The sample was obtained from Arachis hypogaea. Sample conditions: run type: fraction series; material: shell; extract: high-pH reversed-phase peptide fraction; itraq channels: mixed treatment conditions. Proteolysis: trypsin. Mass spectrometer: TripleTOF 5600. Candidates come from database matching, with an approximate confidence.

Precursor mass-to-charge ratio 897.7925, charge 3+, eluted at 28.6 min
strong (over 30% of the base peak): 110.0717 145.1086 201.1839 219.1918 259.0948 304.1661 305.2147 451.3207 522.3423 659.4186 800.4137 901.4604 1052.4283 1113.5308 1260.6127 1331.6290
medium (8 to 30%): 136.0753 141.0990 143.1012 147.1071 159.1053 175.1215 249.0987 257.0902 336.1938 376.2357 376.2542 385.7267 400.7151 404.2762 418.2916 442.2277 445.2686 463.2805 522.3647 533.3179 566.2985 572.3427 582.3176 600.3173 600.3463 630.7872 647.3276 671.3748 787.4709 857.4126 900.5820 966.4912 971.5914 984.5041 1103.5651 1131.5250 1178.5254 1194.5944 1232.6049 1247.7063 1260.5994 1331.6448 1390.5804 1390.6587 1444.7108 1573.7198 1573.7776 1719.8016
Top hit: (itraq8)-ASHAETTEEALEFALQHAK(itraq8)
ID confidence: confident
PTMs: an iTRAQ 8-plex tag on the N-terminus and an iTRAQ 8-plex tag on K19 | Calculated mass: 2690.4125 Da | Share of listed intensity explained: 49% | Cleavages seen: 17 of 18 | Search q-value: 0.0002 | Measured neutral mass: 2690.356 Da
What each peak is:
451.32,y1
522.36,y2
659.42,y3
787.47,y4
900.58,y5
971.59,y6
1247.71,y8
376.25,b1
463.28,b2
600.35,b3
671.37,b4
336.19,b4^2+
800.41,b5
400.72,b5^2+
901.46,b6
1131.53,b8
566.30,b8^2+
1260.60,b9
630.79,b9^2+
1331.64,b10
1444.71,b11
1573.78,b12
385.73,y4-17^2+
445.27,b2-18
582.32,b3-18
442.23,b6-18^2+
984.50,b7-18
1113.53,b8-18
572.34,a3
1103.57,a8
1232.60,a9
259.09,int(EE)
110.07,imm(H)
305.21,cleaved tag